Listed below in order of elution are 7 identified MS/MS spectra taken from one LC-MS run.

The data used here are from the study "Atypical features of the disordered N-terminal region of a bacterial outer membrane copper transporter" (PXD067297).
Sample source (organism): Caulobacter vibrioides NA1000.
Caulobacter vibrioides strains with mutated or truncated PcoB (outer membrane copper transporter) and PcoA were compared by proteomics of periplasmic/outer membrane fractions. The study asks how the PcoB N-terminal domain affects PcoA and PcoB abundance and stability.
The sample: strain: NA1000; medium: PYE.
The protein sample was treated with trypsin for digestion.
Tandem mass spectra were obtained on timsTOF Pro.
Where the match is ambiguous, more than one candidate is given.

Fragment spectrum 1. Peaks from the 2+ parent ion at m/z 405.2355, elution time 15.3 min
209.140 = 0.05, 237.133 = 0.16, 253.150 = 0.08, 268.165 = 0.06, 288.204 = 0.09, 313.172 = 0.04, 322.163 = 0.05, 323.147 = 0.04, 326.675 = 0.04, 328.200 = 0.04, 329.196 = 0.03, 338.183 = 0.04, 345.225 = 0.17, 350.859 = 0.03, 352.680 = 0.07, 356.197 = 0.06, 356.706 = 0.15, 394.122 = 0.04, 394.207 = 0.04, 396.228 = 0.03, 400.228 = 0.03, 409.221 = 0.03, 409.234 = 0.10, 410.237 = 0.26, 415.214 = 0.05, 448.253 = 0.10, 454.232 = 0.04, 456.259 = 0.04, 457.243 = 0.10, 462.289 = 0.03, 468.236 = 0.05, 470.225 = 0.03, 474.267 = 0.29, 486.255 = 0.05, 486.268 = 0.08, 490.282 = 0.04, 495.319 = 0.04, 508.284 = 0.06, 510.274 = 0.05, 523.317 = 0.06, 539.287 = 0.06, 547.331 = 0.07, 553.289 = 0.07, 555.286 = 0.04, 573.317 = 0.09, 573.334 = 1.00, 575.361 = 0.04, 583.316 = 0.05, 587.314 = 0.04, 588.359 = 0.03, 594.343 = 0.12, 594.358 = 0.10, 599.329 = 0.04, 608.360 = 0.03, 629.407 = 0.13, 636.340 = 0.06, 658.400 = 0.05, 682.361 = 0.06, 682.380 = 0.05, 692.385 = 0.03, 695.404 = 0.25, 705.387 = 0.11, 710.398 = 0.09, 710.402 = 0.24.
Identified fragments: 288.20 y2 +LR | 345.23 y3 +G | 474.27 y4 +E | 573.33 y5 +V | 710.40 y6 +H | 237.13 b2 +VH | 328.20 y3-NH3 | 456.26 y4-H2O | 457.24 y4-NH3 | 692.39 y6-H2O | 209.14 a2 | 396.23 parent-H2O 2+
Proposed peptide: VHVEGLR, 0.99
Mods: none; Chemical formula: C35H60N12O10; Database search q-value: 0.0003; From protein: Ribonuclease HII (rnhB, B8GZ34); Location: 175-181; Stretches of unproven order: L6-R7

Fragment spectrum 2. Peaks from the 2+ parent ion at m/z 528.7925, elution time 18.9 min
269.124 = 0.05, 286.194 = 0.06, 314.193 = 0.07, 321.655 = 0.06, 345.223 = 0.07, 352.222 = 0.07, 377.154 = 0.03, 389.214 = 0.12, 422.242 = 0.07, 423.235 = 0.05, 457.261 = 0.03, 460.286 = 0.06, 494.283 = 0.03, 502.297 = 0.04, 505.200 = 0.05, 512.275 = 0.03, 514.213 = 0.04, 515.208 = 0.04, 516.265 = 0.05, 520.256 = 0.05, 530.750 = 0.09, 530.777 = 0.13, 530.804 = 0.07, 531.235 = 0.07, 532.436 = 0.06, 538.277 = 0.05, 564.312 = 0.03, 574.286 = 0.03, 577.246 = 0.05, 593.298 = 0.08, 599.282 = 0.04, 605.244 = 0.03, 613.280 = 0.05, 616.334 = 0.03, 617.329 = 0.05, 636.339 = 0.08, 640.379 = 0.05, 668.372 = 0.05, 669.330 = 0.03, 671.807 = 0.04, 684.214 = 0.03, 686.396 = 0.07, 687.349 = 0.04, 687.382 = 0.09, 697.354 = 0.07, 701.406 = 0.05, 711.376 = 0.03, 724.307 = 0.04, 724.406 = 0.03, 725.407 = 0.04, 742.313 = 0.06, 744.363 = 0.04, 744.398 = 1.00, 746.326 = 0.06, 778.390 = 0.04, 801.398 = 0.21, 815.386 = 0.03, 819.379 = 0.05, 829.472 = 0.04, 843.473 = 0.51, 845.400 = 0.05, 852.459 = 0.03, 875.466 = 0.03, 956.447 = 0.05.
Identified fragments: 389.21 y4 | 502.30 y5 +I | 616.33 y6 +N | 687.38 y7 +A | 744.40 y8 +G | 843.47 y9 +V | 422.24 y9 2+ | 668.37 b8 | 725.41 b9 +G | 423.24 b6-H2O | 640.38 a8
Proposed peptide: GGVVGANIGANK, 0.99
Mods: none; Chemical formula: C44H77N15O15; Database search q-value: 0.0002; From protein: Dihydroorotate dehydrogenase (quinone) (CCNA_00562, A0A0H3C744); Location: 132-143; Stretches of unproven order: G1-V3, A10-K12

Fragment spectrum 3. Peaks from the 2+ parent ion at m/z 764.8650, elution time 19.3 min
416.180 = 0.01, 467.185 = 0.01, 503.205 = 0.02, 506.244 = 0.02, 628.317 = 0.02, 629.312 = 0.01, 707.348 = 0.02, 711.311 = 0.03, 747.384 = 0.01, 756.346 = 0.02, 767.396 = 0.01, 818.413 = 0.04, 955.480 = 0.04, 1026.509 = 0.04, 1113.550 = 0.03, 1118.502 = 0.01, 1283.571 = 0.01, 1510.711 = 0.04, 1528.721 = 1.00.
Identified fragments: 506.24 y4 | 747.38 y6 +QL | 818.41 y7 +A | 955.48 y8 +H | 1026.51 y9 +A | 1113.55 y10 +S | 628.32 y12 2+ +AA | 707.35 y14 2+ +GT | 416.18 b5 | 503.21 b6 +S | 711.31 b8 +AH | 1283.57 b13 | 756.35 parent-NH3 2+ | 1528.72 parent
Proposed peptide: DGTAASAHAQLMEAR, 0.99
Mods: none; Chemical formula: C61H101N21O23S; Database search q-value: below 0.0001; From protein: Phosphotransferase family protein (CCNA_00301, A0A0H3C4Z9); Location: 329-343; Stretches of unproven order: G2-T3, Q10-L11, M12-E13, A14-R15

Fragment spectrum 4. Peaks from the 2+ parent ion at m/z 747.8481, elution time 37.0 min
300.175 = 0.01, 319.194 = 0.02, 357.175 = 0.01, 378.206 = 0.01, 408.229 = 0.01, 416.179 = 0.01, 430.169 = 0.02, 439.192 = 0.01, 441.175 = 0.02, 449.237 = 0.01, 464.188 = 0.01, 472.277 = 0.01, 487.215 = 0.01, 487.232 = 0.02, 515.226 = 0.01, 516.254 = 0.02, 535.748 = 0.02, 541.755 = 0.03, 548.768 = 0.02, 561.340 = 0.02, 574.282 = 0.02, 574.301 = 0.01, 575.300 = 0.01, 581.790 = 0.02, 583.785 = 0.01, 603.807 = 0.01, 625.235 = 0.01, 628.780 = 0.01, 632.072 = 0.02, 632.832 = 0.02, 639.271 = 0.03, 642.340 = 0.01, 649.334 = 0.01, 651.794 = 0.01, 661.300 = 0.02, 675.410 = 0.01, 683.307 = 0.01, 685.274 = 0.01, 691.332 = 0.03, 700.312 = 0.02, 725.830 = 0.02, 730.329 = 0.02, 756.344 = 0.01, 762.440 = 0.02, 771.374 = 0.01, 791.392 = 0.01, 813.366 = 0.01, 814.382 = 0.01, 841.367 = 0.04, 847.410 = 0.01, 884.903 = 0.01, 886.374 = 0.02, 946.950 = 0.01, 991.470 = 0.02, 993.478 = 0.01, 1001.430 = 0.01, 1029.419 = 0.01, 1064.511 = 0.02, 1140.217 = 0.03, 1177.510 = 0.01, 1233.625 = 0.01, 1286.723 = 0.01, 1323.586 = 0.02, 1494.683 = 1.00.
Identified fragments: 319.19 y3 +TAK | 841.37 b6 | 1029.42 b8 +MG | 515.23 b8 2+ | 639.27 b10 2+ +FT | 449.24 y4-NH3 | 813.37 a6 | 1001.43 a8 | 1494.68 parent
Proposed peptide: GRDYYWMGFTAK, 0.90
Mods: none; Chemical formula: C70H95N17O18S; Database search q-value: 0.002; From protein: 5'-nucleotidase SurE (surE, B8GX52); Location: 202-213; Stretches of unproven order: G1-W6, M7-G8, A11-K12

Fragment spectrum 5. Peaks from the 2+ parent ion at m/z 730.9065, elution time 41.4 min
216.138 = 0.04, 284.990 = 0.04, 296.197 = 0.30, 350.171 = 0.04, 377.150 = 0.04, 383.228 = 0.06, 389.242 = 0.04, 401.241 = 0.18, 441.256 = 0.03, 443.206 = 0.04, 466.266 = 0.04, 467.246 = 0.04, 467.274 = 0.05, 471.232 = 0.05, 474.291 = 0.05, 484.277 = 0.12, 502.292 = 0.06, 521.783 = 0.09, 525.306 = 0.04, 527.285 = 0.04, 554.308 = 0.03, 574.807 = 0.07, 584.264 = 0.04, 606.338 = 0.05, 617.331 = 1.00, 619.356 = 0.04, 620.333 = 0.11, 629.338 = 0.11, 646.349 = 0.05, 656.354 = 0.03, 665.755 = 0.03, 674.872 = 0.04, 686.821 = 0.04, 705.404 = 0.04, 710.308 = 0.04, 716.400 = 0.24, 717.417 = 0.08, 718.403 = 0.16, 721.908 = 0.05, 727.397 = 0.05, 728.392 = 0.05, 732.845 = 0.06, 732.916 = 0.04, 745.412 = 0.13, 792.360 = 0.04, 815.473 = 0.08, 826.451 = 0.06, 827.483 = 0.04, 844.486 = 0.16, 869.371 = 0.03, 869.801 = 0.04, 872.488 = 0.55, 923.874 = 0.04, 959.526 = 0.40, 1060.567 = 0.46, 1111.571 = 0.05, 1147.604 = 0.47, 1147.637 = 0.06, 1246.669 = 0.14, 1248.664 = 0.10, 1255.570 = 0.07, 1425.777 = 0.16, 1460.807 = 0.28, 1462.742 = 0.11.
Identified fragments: 389.24 y3 +LEK | 617.33 y5 +PM | 716.40 y6 +V | 815.47 y7 +V | 872.49 y8 +G | 959.53 y9 +S | 1060.57 y10 +T | 1147.60 y11 +S | 1246.67 y12 +V | 401.24 b4 | 502.29 b5 +T | 646.35 b7 +SG | 745.41 b8 +V | 844.49 b9 +V | 521.78 y10-H2O 2+ | 296.20 b3-H2O | 383.23 b4-H2O | 484.28 b5-H2O | 727.40 b8-H2O | 826.45 b9-H2O | 474.29 a5 | 717.42 a8 | 721.91 parent-H2O 2+ | 1460.81 parent | 441.26 internal VPML | 471.23 internal PMLE
Proposed peptide: ITVSTSGVVPMLEK, 0.99
Mods: none; Chemical formula: C64H113N15O21S; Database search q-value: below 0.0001; From protein: Dual-specificity RNA methyltransferase RlmN (rlmN, B8GXM4); Location: 223-236; Stretches of unproven order: I1-T2, P10-M11, L12-K14

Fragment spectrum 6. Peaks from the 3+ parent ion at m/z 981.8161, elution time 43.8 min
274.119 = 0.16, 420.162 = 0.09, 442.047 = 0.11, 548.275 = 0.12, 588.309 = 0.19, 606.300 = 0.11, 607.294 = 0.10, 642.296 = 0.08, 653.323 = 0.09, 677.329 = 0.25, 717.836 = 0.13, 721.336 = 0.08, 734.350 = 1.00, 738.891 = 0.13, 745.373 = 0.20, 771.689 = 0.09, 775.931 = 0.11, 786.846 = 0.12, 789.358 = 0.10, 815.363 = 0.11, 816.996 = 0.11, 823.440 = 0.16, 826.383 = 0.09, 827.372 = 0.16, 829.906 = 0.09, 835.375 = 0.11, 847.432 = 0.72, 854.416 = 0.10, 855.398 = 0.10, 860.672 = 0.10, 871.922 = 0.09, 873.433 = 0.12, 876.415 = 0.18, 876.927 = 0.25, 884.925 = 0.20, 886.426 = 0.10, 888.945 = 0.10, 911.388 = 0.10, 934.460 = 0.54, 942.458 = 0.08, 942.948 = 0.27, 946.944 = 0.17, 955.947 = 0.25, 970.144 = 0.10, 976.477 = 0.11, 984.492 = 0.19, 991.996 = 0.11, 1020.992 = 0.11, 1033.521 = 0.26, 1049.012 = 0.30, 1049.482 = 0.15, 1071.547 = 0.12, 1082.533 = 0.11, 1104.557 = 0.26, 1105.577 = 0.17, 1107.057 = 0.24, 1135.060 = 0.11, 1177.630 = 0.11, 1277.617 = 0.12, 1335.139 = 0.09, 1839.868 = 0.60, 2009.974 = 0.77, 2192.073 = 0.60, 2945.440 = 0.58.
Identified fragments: 606.30 y5 | 677.33 y6 +A | 734.35 y7 +G | 847.43 y8 +L | 934.46 y9 +S | 1033.52 y10 +V | 1104.56 y11 +A | 588.31 y12 2+ +A | 745.37 b7 | 835.38 b17 2+ | 884.93 b18 2+ +V | 1839.87 b19 +A | 955.95 b20 2+ +A | 2009.97 b21 +V | 1049.01 b22 2+ +S | 826.38 b17-H2O 2+ | 946.94 b20-H2O 2+ | 2192.07 b23-H2O
Proposed peptide: FGC[Carbamidomethyl]PIGLSDHTPGTAASVAAVSLGAC[Carbamidomethyl]AVEK, 0.90
Mods: carbamidomethylation on C3 and carbamidomethylation on C26; Chemical formula: C126H203N35O42S2; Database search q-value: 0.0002; From protein: NeuB-family N-acetylneuraminate synthase (CCNA_02961, A0A0H3CBW2); Location: 215-244; Stretches of unproven order: F1-L7, S8-S17, C26-K30

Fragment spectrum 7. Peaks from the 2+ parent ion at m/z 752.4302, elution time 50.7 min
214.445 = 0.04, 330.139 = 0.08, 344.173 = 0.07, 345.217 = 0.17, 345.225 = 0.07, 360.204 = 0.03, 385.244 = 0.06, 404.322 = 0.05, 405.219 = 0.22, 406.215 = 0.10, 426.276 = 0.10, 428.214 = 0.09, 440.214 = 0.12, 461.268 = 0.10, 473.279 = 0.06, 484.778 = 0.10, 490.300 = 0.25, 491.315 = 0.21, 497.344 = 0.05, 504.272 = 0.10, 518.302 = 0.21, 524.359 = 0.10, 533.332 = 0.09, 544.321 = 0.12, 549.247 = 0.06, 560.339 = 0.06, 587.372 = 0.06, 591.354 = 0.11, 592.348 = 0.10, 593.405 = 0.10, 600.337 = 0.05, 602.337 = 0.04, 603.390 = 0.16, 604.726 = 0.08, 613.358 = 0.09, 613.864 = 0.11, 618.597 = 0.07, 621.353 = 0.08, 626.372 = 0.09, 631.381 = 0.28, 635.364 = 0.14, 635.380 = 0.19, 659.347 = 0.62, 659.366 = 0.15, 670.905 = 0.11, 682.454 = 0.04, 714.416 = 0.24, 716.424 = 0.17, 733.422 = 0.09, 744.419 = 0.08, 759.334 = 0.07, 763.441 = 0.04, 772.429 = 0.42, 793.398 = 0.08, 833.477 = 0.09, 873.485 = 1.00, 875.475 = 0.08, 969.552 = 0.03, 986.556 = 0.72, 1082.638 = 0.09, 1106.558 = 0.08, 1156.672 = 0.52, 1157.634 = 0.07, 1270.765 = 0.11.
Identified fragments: 345.23 y3 +VAR | 544.32 y5 +QA | 659.35 y6 +D | 772.43 y7 +L | 873.49 y8 +T | 986.56 y9 +L | 1156.67 y11 +GL | 635.38 y12 2+ +L | 670.91 y13 2+ +A | 405.22 b4 | 518.30 b5 +L | 631.38 b6 +L | 969.55 y9-NH3 | 484.78 y9-H2O 2+ | 1082.64 y10-NH3 | 626.37 y12-H2O 2+ | 714.42 b7-H2O | 490.30 a5 | 603.39 a6 | 385.24 internal GLLT | 428.21 internal LDQA
Proposed peptide: YALGLLTLDQAVAR, 0.99
Mods: none; Chemical formula: C68H114N18O20; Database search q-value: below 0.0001; From protein: MobA-like NTP transferase domain protein (CCNA_01211, A0A0H3C7K8); Location: 231-244; Stretches of unproven order: Q10-A11, V12-R14